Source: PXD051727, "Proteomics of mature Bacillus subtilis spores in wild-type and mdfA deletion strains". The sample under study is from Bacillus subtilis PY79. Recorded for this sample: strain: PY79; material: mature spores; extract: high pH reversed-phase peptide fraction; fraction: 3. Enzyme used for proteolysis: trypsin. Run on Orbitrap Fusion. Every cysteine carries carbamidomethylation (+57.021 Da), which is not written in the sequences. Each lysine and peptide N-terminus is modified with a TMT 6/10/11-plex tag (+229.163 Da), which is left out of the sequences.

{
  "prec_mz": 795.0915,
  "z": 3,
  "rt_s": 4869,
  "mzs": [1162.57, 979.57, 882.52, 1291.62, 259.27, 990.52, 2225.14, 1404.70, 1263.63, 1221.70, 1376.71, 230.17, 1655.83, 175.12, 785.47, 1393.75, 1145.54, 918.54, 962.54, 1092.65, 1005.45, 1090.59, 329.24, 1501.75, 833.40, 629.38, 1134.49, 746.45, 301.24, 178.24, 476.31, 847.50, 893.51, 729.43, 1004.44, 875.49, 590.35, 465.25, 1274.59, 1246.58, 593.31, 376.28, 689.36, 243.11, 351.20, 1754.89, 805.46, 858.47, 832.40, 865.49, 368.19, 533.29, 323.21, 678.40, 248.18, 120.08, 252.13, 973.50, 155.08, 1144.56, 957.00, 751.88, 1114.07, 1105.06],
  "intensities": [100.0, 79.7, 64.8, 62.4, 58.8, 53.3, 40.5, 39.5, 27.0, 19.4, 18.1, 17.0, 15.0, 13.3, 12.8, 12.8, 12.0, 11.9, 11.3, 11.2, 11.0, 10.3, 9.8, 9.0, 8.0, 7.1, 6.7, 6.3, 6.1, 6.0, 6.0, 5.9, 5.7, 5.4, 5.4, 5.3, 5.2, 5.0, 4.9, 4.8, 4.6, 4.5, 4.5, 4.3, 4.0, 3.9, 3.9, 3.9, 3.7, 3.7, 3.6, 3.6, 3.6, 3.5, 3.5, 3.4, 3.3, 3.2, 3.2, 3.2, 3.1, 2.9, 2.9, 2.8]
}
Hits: {"VFNREDGDELPPGVNQLVR": "near certain, 99%"}
Chemical formula: C101[13C]4H168N29[15N]O33 | Order not fixed by the main ion series: G7-D8, N15-V18
Peak annotations:
| m/z | ion |
|---|---|
| 1162.57 | b8 |
| 979.57 | y9 |
| 882.52 | y8 |
| 1291.62 | b9 |
| 990.52 | b6 |
| 1404.70 | b10 |
| 1263.63 | a9 |
| 1221.70 | y11 |
| 1376.71 | a10 |
| 230.17 | cleaved tag |
| 1655.83 | b13 |
| 175.12 | y1 |
| 785.47 | y7 |
| 1393.75 | y13 |
| 1145.54 | b8-NH3 |
| 962.54 | y9-NH3 |
| 1092.65 | y10 |
| 329.24 | b1 |
| 1501.75 | b11 |
| 629.38 | y5 |
| 746.45 | b4 |
| 301.24 | a1 |
| 476.31 | b2 |
| 847.50 | a5 |
| 729.43 | b4-NH3 |
| 875.49 | b5 |
| 590.35 | b3 |
| 465.25 | int(PPGVN) |
| 1274.59 | b9-NH3 |
| 593.31 | int(PPGVNQ) |
| 243.11 | int(NQ) |
| 351.20 | int(PPGV) |
| 1754.89 | b14 |
| 858.47 | b5-NH3 |
| 865.49 | y8-NH3 |
| 368.19 | int(PGVN) |
| 120.08 | imm F |
| 252.13 | int(PPG) |
| 973.50 | b6-NH3 |
| 155.08 | int(PG) |
| 1144.56 | b8-H2O |